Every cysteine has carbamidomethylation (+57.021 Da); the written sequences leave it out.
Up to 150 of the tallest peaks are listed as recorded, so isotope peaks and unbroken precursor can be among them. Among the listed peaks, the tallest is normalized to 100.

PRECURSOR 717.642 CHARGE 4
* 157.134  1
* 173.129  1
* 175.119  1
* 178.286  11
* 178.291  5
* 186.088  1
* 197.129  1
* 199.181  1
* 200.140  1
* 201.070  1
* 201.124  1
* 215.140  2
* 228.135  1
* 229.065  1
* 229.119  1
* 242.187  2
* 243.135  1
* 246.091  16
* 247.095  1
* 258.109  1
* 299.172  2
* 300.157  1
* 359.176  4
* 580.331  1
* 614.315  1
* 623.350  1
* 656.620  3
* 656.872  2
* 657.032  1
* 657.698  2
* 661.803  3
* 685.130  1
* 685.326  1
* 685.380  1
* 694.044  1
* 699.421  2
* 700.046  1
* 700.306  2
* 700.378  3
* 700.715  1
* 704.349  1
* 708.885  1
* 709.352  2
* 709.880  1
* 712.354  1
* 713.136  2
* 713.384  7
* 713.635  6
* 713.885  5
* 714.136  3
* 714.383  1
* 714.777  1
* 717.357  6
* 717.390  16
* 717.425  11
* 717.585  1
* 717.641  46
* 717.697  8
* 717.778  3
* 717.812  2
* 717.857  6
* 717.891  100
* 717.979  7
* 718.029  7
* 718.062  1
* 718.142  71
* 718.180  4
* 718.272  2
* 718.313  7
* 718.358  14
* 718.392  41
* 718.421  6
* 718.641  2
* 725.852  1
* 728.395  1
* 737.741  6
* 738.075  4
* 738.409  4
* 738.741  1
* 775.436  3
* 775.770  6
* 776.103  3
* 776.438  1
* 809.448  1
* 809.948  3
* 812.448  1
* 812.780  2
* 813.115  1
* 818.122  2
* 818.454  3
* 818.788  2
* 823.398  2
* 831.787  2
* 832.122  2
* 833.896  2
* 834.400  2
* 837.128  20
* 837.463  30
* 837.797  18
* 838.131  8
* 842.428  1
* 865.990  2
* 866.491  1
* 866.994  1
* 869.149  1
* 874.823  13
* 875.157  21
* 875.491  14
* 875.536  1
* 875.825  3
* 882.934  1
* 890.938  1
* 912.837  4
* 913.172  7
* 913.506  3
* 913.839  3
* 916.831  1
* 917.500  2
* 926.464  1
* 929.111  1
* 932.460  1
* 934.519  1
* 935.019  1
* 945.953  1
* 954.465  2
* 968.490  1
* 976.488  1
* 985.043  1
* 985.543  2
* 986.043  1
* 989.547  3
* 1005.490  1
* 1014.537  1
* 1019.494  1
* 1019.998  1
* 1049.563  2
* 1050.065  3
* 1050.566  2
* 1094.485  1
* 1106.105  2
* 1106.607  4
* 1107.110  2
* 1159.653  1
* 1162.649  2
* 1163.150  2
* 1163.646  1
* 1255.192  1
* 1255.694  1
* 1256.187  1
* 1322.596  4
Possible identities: {"MNIGQILETHLGMAAKGIGDKINAMLK": "99%"}
PTMs: none; Elemental formula: C124H215N35O36S3; Calculated monoisotopic mass: 2866.5231 Da; Intensity explained: 44%; Backbone bonds with an ion: 13 of 26; Source protein: DNA-directed RNA polymerase subunit beta (rpoB, P0A8V4); Protein's organism: Escherichia coli; Order not fixed by the main ion series: G12-K16, G17-I18, G19-K27
Identified fragments:
precursor++++ 717.641
y24+++ isotope 837.463
y25+++ isotope 875.157
y24+++ 837.128
y24+++ 2nd isotope 837.797
b2+ 246.091
y25+++ 2nd isotope 875.491
y25+++ 874.823
y24+++ 3rd isotope 838.131
y26+++ isotope 913.172
precursor-NH3++++ 713.384
y21+++ 737.741
precursor-NH3++++ isotope 713.635
y22+++ isotope 775.770
precursor-NH3++++ 2nd isotope 713.885
y21++ isotope 1106.607
b3+ 359.176
y26+++ 912.837
y21+++ isotope 738.075
y21+++ 2nd isotope 738.409
y26+++ 2nd isotope 913.506
y22+++ 2nd isotope 776.103
y20++ isotope 1050.065
precursor-NH3++++ 3rd isotope 714.136
y23+++ isotope 818.454
y22+++ 775.436
y25+++ 3rd isotope 875.825
y20+++ isotope 700.378
y26+++ 3rd isotope 913.839
y9+ 989.547
y23+++ 818.122
y21++ 1106.105
y23+++ 2nd isotope 818.788
precursor-H2O++++ 713.136
y22++ 1162.649
y20++ 1049.563
int(IGQ) 299.172
y2-H2O+ 242.187
y21++ 2nd isotope 1107.110
y17++ 865.990
y20++ 2nd isotope 1050.566
y22++ isotope 1163.150
int(LE-CO) 215.140
y19++ isotope 985.543
y18+++ 623.350
y18++ isotope 935.019
y16++ 809.448
int(AK) 200.140
y19++ 2nd isotope 986.043
int(GQ) 186.088
y19++ 985.043
y17++ isotope 866.491
y20+++ 700.046
b2-NH3+ 229.065
y20+++ 2nd isotope 700.715
y11++ 580.331
y18++ 934.519
y11+ 1159.653
int(NI) 228.135
y22+++ 3rd isotope 776.438
int(LE) 243.135
y24++ 1255.192
y17++ 2nd isotope 866.994
y22++ 2nd isotope 1163.646
y24++ 2nd isotope 1256.187
y24++ isotope 1255.694
y19+++ 657.032
y21+++ 3rd isotope 738.741
b2+ isotope 247.095

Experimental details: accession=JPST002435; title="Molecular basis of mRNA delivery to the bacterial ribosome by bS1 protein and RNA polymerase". The sample was sourced from Escherichia coli. Sample conditions: fraction: peptide SEC fraction 6. Cleavage enzyme: trypsin. Instrument: Orbitrap Fusion Lumos; fragmentation: HCD.